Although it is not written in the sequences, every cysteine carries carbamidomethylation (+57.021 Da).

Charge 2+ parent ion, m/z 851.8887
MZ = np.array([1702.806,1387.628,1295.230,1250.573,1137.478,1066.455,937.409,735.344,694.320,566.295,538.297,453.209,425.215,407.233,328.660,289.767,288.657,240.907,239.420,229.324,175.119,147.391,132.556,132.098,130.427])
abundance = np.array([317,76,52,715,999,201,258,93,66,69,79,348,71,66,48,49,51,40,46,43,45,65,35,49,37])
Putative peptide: DSLHLAESDCSEAIR
Posterior probability: 99%
Modifications: only the fixed ones | Molecular formula: C68H111N21O28S | Precursor error: +0.0 ppm | Intensity explained: 77% | Backbone bonds with an ion: 7 of 14 | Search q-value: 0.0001 | Organism: Trichoplusia ni | Order not shown by the fragments: D1-L3, S8-D9, C10-I14
Assigned peaks:
175.119,y1
425.215,a4
453.209,b4
538.297,a5
566.295,b5
694.320,y12++
735.344,y6
937.409,y8
1066.455,y9
1137.478,y10
1250.573,y11
1387.628,y12

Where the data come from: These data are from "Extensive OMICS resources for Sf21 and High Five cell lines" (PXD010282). The study's record names Spodoptera frugiperda and Trichoplusia ni. The sample: strain: High Five; material: cells; extract: tryptic peptides, high pH reversed-phase prefractionated; method: MaxQuant Andromeda peak list, HCD FTMS. Digestion was done with trypsin. Fragment m/z values are singly charged equivalents where a charge could be assigned, and as recorded otherwise.